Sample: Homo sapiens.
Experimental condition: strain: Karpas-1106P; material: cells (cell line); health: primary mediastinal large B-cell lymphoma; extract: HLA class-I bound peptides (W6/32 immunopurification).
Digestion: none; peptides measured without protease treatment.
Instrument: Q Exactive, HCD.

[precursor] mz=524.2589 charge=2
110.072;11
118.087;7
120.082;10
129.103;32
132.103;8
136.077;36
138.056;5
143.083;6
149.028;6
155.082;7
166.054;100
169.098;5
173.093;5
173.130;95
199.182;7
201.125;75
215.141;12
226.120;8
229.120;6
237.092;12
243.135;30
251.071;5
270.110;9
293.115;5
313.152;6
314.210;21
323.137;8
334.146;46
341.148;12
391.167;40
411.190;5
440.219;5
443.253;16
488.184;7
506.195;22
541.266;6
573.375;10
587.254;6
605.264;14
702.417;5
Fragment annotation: 166.054 (y1 +M[Oxidation]), 237.092 (y2 +A), 334.146 (y3 +P), 391.167 (y4 +G), 506.195 (y5 +D), 605.264 (y6 +V), 201.125 (b2 +SL), 314.210 (b3 +L), 443.253 (b4 +E), 173.093 (y2-CH4SO), 488.184 (y5-H2O), 541.266 (y6-CH4SO), 587.254 (y6-H2O), 173.130 (a2), 155.082 (int. GP), 169.098 (int. PA), 215.141 (int. LE-CO), 226.120 (int. GPA), 229.120 (int. EV), 243.135 (int. LE), 270.110 (int. DGP), 341.148 (int. DGPA)
ID: SLLEVDGPAM[Oxidation]
Confidence in the match: 99%
Mods: oxidation on M10 | Elemental formula: C44H74N10O17S | Calculated mass: 1046.4954 Da | Mass error: +7.5 ppm | Cleavages seen: 8 of 9 | From protein: CASP8 and FADD-like apoptosis regulator (CFLAR, O15519) | Precursor neutral mass: 1046.503 Da